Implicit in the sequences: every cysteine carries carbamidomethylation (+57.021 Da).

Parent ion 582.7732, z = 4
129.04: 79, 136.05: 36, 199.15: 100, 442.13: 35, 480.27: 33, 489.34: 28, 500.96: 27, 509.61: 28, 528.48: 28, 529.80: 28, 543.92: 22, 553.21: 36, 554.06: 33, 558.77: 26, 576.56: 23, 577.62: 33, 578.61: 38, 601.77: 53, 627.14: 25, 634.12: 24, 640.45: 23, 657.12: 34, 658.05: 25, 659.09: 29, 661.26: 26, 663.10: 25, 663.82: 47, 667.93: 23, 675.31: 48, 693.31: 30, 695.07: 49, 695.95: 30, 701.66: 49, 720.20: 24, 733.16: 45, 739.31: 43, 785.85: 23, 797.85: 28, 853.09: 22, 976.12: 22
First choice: LLNQDREQEPESDQHTSSSK (0.90)
Mods: none | Formula: C93H150N30O40 | Theoretical neutral mass: 2327.0626 Da | Explained intensity: 34% | Bond coverage: 5 of 19 | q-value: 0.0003 | Precursor neutral mass: 2327.064 Da
Peaks accounted for:
553.21 y10++
601.77 y11++ +P
701.66 y18+++
739.31 y19+++ +L
720.20 b12++
129.04 y1-H2O
785.85 y14-H2O++
667.93 b11-H2O++
199.15 a2
578.61 precursor-H2O++++

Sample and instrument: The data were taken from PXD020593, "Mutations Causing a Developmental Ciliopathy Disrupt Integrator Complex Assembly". Species listed for the study: Drosophila melanogaster and Homo sapiens. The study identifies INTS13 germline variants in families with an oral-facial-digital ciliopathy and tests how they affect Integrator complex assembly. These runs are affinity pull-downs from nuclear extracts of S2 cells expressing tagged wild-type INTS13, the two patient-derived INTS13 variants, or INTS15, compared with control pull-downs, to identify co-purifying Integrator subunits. Digestion was done with trypsin. Run on Orbitrap Fusion. The fragment scans are low resolution (about ±0.5 m/z).